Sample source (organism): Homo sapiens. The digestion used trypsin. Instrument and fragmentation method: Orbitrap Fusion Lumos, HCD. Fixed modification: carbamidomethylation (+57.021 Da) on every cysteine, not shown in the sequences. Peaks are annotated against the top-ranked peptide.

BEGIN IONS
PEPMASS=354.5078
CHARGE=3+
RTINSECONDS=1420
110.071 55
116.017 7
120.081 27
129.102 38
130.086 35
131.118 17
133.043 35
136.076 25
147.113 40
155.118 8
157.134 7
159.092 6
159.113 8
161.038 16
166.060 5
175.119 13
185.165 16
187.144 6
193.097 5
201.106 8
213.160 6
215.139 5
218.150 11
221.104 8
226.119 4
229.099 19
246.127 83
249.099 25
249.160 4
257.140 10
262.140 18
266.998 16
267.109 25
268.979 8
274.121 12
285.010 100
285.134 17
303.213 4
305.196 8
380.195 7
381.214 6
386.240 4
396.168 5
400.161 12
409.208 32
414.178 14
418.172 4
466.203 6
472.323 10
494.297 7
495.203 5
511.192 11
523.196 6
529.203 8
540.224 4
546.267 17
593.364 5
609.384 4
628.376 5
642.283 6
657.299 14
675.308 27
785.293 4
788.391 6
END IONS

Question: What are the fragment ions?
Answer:
* 147.113 = y1
* 262.140 = y2
* 409.208 = y3
* 546.267 = y4
* 675.308 = y5
* 788.391 = y6
* 274.121 = b2
* 129.102 = y1-H2O
* 130.086 = y1-NH3
* 657.299 = y5-H2O
* 466.203 = y7-NH3++
* 246.127 = a2
* 380.195 = internal IEH
* 396.168 = internal EHF-H2O
* 400.161 = internal HFD
* 414.178 = internal EHF
* 529.203 = internal EHFD
* 540.224 = internal CIEH
* 110.071 = imm H
* 120.081 = imm F
* 133.043 = imm C(cam)

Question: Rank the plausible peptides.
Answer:
#1 LCIEHFDK	99%